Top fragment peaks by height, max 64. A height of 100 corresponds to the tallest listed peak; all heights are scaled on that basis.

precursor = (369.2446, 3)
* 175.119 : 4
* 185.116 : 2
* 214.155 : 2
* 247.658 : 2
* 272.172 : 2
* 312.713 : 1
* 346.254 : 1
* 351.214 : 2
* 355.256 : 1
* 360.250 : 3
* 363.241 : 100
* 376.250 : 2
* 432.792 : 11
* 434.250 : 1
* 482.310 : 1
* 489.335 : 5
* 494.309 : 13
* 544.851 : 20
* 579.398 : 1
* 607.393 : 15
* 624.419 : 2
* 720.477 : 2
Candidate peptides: {"QLLRLLPPR": "secure, 99%"}
Backbone bonds with an ion: 7 of 8
Observed mass: 1104.712 Da
Stretches of unproven order: R4-L5
Peak identities: y1 = 175.119, y2 = 272.172, y3++ = 185.116, y4 = 482.310, y6++ = 376.250, y7++ = 432.792, y8++ = 489.335, b5 = 624.419, b5++ = 312.713, y3-H2O = 351.214, b4-NH3 = 494.309, b4-NH3++ = 247.658, b5-NH3 = 607.393, b6-NH3 = 720.477, b6-H2O++ = 360.250, a2 = 214.155, parent-H2O+++ = 363.241

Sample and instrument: Experimental condition: run type: standard. Tandem mass spectra were obtained by HCD. Origin: chemical peptide synthesis.